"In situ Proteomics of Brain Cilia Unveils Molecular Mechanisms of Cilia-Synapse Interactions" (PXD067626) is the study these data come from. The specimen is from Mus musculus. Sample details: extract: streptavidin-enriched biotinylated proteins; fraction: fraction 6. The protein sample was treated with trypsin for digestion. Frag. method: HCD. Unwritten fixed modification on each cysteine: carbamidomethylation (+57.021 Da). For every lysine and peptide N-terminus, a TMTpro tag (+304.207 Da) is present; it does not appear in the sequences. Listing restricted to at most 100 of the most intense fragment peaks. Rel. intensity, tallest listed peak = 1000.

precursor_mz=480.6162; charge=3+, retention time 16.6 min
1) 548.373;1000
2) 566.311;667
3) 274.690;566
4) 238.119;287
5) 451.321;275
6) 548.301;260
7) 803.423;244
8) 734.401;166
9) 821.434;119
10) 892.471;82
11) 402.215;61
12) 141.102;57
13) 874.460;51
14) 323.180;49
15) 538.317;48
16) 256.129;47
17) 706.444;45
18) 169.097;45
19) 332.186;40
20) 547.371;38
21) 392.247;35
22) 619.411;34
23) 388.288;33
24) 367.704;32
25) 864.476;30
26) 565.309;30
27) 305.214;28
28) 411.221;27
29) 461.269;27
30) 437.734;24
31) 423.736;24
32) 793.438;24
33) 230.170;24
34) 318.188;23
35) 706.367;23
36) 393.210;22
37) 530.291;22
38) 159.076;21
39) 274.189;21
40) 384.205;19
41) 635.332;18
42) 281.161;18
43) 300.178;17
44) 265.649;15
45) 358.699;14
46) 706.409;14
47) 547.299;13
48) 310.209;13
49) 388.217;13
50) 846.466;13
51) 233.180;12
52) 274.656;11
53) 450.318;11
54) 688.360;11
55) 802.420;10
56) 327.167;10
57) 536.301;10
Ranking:
- SSSPASAPK (confidence 0.99)
Matched intensity: 86%; Backbone bonds with an ion: 6 of 8; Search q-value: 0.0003; Source protein: Neural cell adhesion molecule 1 (Ncam1, P13595); Residues: 885-893; Protein's organism: Mus musculus; Precursor neutral mass: 1438.827 Da; Peptide ends: one end was not made by the enzyme
Peak annotations:
* 141.102 = PA-CO internal
* 159.076 = AS internal
* 169.097 = PA internal
* 238.119 = SPA-H2O internal
* 256.129 = SPA internal
* 274.690 = y2++
* 305.214 = cleaved tag
* 310.209 = y3++
* 327.167 = PASA internal
* 392.247 = b1
* 451.321 = y1
* 461.269 = b2-H2O
* 538.317 = a3
* 548.301 = b3-H2O
* 548.373 = y2
* 566.311 = b3
* 619.411 = y3
* 706.409 = a5
* 706.444 = y4
* 734.401 = b5
* 793.438 = a6
* 803.423 = b6-H2O
* 821.434 = b6
* 864.476 = a7
* 874.460 = b7-H2O
* 892.471 = b7